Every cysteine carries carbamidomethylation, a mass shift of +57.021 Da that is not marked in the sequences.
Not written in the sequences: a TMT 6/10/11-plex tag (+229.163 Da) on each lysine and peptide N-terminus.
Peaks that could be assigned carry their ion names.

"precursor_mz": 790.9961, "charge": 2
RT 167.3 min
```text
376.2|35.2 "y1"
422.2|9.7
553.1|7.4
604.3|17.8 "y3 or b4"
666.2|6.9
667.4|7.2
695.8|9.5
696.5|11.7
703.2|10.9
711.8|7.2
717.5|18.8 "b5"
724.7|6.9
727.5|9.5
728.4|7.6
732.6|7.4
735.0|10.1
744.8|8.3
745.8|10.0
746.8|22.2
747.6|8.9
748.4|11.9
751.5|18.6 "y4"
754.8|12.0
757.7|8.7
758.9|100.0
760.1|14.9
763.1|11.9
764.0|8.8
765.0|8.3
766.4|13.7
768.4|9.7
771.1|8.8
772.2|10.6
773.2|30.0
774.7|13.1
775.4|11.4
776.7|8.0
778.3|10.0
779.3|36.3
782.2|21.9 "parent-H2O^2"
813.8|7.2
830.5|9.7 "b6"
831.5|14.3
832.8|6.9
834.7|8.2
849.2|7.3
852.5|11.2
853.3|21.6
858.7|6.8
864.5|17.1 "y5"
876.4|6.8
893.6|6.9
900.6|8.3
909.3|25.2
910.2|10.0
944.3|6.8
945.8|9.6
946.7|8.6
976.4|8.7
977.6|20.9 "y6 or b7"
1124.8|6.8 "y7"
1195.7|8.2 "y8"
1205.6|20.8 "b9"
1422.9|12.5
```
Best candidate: GVAFILFLDK
Confidence in the match: secure
Modifications: only the fixed ones
Cleavages seen: 5 of 9
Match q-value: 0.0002
Protein match: Zinc finger CCHC-type and RNA-binding motif-containing protein 1 (ZCRB1, Q8TBF4)
Precursor neutral mass: 1579.978 Da
Residues the ladder does not order: G1-V2, F4-I5, F7-D9

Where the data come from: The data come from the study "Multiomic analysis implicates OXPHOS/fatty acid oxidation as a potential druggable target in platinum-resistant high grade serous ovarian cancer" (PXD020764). The sample is from Homo sapiens. Proteins were proteolysed with trypsin. Peptides were fragmented with CID and the spectra were recorded on Orbitrap Fusion. Fragment tolerance: 0.5 m/z.